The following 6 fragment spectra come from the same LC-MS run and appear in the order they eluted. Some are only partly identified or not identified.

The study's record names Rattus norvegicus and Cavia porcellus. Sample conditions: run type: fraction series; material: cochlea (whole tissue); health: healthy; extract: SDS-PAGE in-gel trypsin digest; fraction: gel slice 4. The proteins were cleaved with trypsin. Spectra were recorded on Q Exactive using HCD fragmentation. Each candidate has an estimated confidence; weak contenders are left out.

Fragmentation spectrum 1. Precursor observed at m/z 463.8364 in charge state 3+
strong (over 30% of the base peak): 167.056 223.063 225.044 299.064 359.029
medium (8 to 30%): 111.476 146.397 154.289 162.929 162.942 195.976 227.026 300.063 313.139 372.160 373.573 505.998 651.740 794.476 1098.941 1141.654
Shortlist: unidentified
Measured neutral mass: 1388.487 Da

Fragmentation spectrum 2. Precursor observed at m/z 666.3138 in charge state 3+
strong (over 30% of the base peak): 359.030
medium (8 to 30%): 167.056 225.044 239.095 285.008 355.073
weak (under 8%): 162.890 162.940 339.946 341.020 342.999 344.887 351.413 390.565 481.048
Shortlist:
1) GASC[Carbamidomethyl]TFAHSQEELEKFR, 30%
2) something else, 70%
Measured neutral mass: 1995.920 Da
Ion assignments: none made

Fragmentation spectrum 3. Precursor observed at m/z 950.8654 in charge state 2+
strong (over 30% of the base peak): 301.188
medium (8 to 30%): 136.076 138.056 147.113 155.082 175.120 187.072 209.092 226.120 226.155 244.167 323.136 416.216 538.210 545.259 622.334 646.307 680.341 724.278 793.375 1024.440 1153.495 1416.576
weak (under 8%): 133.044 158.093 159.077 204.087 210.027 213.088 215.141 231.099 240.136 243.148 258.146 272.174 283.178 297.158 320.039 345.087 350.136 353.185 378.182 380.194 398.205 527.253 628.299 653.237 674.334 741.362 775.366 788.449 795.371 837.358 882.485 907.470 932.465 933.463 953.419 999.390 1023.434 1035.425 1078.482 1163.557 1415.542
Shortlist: unknown
Measured neutral mass: 1899.716 Da

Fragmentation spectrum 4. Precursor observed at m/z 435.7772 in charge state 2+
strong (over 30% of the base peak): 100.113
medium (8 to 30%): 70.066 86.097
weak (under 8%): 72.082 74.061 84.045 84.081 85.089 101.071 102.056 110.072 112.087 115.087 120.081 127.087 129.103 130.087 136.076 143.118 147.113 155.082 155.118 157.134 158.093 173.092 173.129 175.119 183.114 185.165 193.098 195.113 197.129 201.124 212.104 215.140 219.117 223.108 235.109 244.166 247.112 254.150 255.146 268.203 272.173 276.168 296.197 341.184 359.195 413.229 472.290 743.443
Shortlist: unassigned
Measured neutral mass: 869.540 Da

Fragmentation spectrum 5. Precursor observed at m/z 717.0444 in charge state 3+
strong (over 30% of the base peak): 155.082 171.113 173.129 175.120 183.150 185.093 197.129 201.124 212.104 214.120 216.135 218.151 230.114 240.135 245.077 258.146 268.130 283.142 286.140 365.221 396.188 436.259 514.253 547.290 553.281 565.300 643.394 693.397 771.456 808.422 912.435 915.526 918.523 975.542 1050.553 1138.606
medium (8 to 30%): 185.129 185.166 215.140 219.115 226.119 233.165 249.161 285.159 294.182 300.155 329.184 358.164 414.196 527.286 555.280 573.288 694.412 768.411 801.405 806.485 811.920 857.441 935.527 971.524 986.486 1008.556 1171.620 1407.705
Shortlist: not identified
Measured neutral mass: 2148.111 Da

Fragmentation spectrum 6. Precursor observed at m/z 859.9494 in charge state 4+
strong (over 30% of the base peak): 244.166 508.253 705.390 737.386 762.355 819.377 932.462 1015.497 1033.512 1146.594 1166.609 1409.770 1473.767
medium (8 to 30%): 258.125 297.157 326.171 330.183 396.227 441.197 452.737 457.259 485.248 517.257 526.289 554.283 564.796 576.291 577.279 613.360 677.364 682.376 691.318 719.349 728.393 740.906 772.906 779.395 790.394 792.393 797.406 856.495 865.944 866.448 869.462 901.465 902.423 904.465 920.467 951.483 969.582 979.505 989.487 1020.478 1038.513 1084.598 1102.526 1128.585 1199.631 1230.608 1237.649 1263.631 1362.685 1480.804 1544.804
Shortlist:
1) GPAAAAHDAGITIFSVGVAWAPLDDLKDM[Oxidation]ASKPK, 99%
Molecular formula: C154H242N40O47S
Calculated monoisotopic mass: 3435.7497 Da
Intensity explained: 79%
Measured neutral mass: 3435.768 Da
Residues the ladder does not order: G1-A4, A5-H7, F14-V16, G17-V18, P22-L23, D24-K27, M29-K32, P33-K34
Ion assignments: 244.166: y2 | 677.364: y6 | 792.393: y7 | 1263.631: y11 | 1473.767: y13 | 737.386: y13^2+ | 1544.804: y14 | 772.906: y14^2+ | 865.944: y15^2+ | 901.465: y16^2+ | 979.505: y18^2+ | 297.157: b4 | 576.291: b7 | 691.318: b8 | 762.355: b9 | 819.377: b10 | 932.462: b11 | 1033.512: b12 | 517.257: b12^2+ | 1146.594: b13 | 330.183: y6-H2O^2+ | 728.393: y7-CH4SO | 856.495: y8-CH4SO | 969.582: y9-CH4SO | 1084.598: y10-CH4SO | 1199.631: y11-CH4SO | 1409.770: y13-CH4SO | 705.390: y13-CH4SO^2+ | 1480.804: y14-CH4SO | 740.906: y14-CH4SO^2+ | 869.462: y16-CH4SO^2+ | 1015.497: b12-H2O | 508.253: b12-H2O^2+ | 1128.585: b13-H2O | 564.796: b13-H2O^2+ | 1362.685: b15-H2O | 904.465: a11 | 258.125: internal AW | 326.171: internal PLD | 441.197: internal PLDD | 554.283: internal PLDDL | 682.376: internal PLDDLK | 866.448: y15^2+ 13C